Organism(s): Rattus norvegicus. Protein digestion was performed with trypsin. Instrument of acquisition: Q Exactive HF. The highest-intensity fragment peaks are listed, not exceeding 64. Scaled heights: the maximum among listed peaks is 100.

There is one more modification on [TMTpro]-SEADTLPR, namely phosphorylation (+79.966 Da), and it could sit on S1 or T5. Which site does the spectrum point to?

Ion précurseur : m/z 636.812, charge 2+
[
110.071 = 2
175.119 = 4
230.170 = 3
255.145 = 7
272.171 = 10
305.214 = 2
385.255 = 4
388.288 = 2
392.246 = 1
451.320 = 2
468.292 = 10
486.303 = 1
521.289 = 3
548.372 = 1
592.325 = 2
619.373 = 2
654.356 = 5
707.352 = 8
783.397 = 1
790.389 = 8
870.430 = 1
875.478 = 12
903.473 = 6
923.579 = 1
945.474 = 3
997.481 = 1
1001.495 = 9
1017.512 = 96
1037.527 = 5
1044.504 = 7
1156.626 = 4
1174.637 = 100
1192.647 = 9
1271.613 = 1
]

It is on T5, making the peptide [TMTpro]-SEADT[Phospho]LPR. Fits T5, not S1: b2 at 521.289, b3 at 592.325 and b4 at 707.352.

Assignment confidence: confident, 99%
Fragment matches: {"y1": 175.119, "y2-NH3": 255.145, "y2": 272.171, "tag ion": 305.214, "y3": 385.255, "b1": 392.246, "y4-H3PO4": 468.292, "b2": 521.289, "b3": 592.325, "y6-H3PO4": 654.356, "b4": 707.352, "y7-H3PO4": 783.397, "b5-H3PO4": 790.389, "b6-H3PO4": 903.473}